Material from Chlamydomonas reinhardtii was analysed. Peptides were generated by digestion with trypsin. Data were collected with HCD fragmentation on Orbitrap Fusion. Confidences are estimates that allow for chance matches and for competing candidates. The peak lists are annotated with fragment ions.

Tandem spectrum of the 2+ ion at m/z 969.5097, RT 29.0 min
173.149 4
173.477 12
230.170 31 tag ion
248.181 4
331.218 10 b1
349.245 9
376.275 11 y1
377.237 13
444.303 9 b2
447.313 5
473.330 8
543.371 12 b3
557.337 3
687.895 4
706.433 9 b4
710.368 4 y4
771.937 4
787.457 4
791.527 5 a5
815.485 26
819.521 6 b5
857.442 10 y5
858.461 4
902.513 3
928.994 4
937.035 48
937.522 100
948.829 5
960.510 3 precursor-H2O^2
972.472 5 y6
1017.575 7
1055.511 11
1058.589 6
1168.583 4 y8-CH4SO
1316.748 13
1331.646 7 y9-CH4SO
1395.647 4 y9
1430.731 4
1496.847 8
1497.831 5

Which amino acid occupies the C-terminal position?
The residue is lysine (K).

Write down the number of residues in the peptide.
Length: 12 residues.

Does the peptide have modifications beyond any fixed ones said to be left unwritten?
Yes. Reportable: a TMT 6/10/11-plex tag on the N-terminus, oxidation on M6, carbamidomethylation on C11 and a TMT 6/10/11-plex tag on K12.

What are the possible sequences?
[TMT6plex]-TIVYIM[Oxidation]DFSSC[Carbamidomethyl]K[TMT6plex] [0.99]

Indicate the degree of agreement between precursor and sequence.
Expected m/z 969.5095; deviation +0.2 ppm.

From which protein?
Autolysin (P31178), residues 195 to 206 (other genes whose proteins hold it: 2).

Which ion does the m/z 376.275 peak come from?
That's y1 at m/z 376.275, in other words the last residue (K), charge 1+.